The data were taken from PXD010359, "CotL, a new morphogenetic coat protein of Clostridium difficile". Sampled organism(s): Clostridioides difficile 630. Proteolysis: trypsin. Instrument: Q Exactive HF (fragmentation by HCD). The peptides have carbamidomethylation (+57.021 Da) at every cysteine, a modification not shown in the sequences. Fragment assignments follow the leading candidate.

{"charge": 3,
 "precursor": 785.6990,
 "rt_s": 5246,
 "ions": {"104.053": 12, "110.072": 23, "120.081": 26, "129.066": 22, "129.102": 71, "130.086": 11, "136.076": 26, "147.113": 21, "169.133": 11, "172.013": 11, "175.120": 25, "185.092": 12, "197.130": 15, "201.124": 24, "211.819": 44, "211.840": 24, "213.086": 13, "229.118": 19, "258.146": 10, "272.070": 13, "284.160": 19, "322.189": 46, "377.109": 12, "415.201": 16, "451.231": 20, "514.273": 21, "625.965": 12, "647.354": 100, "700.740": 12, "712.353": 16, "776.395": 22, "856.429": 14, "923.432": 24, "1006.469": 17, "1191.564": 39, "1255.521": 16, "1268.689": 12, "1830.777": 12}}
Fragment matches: 175.120 y1 | 322.189 y2 | 451.231 y3 | 647.354 y5 | 776.395 y6 | 923.432 y7 | 185.092 b2 | 284.160 b3 | 415.201 b4 | 514.273 b5 | 856.429 b9 | 1006.469 y8-CH4SO | 169.133 internal-PV-CO | 197.130 internal-PV | 201.124 internal-VE-CO | 229.118 internal-VE | 104.053 Imm-M | 120.081 Imm-F
Top candidate: SPVMVVADGMIGQM[+15.9949]M[+15.9949]EPVEFR
Est. probability: 70%
Not ruled out: SPVMVVADGM[+15.9949]IGQMM[+15.9949]EPVEFR 30%
Same sequence; the site is what is uncertain.
Source protein: Ferredoxin/flavodoxin oxidoreductase,alpha subunit (CD630_01160, Q18CK8)
Protein positions: 162-182